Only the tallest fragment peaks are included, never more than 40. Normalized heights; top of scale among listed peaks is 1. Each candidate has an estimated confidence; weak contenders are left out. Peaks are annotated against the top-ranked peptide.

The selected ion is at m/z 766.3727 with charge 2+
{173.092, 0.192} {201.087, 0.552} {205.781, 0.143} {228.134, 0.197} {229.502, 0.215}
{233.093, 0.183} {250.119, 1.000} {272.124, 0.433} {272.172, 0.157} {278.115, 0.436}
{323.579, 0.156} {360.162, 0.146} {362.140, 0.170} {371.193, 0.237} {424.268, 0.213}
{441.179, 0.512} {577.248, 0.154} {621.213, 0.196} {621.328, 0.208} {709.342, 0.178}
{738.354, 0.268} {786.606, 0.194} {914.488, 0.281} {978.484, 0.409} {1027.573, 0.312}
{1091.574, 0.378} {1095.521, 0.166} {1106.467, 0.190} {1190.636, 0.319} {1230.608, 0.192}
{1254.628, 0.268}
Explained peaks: 621.328: y5, 978.484: y8, 1091.574: y9, 1254.628: y10, 709.342: y11++, 278.115: b2, 441.179: b3, 914.488: y8-CH4SO, 1027.573: y9-CH4SO, 1190.636: y10-CH4SO, 250.119: a2, 362.140: int. M(ox)DV
Peptide call: NYYLDEIM(ox)DVLK
Match probability: 90%
Alternative assignments: none found
Elemental formula: C69H106N14O23S
Cleavages seen: 5 of 11
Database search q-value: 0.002
Order not fixed by the main ion series: D5-I7, M8-K12

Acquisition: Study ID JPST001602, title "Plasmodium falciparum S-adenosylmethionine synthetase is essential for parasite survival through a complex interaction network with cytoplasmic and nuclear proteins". Sample details: organism: Plasmodium falciparum; strain: NF54; extract: streptavidin pull-down of biotinylated proteins; method: nanoLC-MS/MS Orbitrap Exploris 480 DDA positive mode. The digesting enzyme was trypsin. Fragmentation method: HCD.